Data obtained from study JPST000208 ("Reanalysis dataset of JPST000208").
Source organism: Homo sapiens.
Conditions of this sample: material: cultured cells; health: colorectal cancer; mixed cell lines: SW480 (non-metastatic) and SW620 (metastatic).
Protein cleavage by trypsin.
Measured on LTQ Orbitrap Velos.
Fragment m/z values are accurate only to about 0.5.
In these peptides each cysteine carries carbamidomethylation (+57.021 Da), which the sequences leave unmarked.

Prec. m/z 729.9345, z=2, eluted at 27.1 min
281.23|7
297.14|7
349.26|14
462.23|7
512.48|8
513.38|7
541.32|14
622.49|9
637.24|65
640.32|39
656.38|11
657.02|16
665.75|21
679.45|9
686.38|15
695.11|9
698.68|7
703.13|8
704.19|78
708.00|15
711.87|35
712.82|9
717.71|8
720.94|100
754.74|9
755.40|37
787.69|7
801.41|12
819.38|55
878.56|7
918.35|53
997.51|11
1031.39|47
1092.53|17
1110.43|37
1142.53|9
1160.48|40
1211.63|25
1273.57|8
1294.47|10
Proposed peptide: GKLELVDNKITTK, very strong
Monoisotopic mass: 1457.8453 Da; Mass error: +6.2 ppm; Backbone bonds with an ion: 10 of 12; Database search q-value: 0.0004; Source protein: Serine/threonine-protein kinase PRP4 homolog (PRP4K, Q13523); Location: 169-181; Species: Homo sapiens; Neutral mass: 1457.854 Da
Fragment annotation: [(281.23, "b3-H2O"), (349.26, "y3"), (462.23, "y4"), (541.32, "b5"), (622.49, "b6-H2O"), (637.24, "y11^2+"), (640.32, "b6"), (657.02, "b12^2+"), (686.38, "y6-H2O"), (704.19, "y6"), (720.94, "prec-H2O^2+"), (755.40, "b7"), (801.41, "y7-H2O"), (819.38, "y7"), (918.35, "y8"), (997.51, "b9"), (1031.39, "y9"), (1092.53, "b10-H2O"), (1110.43, "b10"), (1142.53, "y10-H2O"), (1160.48, "y10"), (1211.63, "b11"), (1273.57, "y11"), (1294.47, "b12-H2O")]